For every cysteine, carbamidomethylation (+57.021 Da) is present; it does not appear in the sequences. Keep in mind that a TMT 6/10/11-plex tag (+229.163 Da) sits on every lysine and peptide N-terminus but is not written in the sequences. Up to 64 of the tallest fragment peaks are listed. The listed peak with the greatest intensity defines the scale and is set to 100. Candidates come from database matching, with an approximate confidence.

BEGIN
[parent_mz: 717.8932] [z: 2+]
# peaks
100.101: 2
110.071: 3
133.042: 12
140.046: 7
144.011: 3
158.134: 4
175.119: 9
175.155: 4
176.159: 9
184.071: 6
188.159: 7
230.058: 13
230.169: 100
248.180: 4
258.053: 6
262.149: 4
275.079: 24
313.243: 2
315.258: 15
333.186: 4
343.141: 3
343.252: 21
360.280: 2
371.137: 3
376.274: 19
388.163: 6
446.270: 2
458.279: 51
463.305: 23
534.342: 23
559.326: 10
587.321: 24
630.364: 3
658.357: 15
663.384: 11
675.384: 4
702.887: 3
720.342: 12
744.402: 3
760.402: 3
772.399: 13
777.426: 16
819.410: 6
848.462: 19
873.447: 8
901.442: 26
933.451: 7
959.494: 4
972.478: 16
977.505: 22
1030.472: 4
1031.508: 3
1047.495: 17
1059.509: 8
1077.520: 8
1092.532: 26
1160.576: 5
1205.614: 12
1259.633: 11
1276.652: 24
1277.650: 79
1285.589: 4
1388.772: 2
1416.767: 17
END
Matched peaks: 376.274: y1; 463.305: y2; 534.342: y3; 663.384: y4; 777.426: y5; 848.462: y6; 977.505: y7; 1092.532: y8; 343.252: b1; 458.279: b2; 587.321: b3; 658.357: b4; 772.399: b5; 901.442: b6; 972.478: b7; 1059.509: b8; 760.402: y5-NH3; 959.494: y7-H2O; 315.258: a1; 559.326: a3; 630.364: a4; 744.402: a5; 873.447: a6; 1031.508: a8; 230.169: intact tag
Match: LDEANEASK
Reliability: 0.99
Other possibilities: none
Precursor error: -3.4 ppm
Intensity explained: 57%
Bonds covered: 8 of 8
From protein: Uncharacterized protein (NEMVEDRAFT_v1g242477, A7S2Y5)
Location: 181-189
Measured neutral mass: 1433.772 Da

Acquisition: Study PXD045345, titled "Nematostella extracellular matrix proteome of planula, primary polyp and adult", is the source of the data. The sample is from Nematostella vectensis. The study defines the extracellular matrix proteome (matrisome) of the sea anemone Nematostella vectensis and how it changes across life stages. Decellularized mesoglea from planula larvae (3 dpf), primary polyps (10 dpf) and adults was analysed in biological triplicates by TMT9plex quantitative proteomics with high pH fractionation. The sample: material: decellularized mesoglea (extracellular matrix). The proteins underwent trypsin digestion. Tandem mass spectra were obtained on Q Exactive.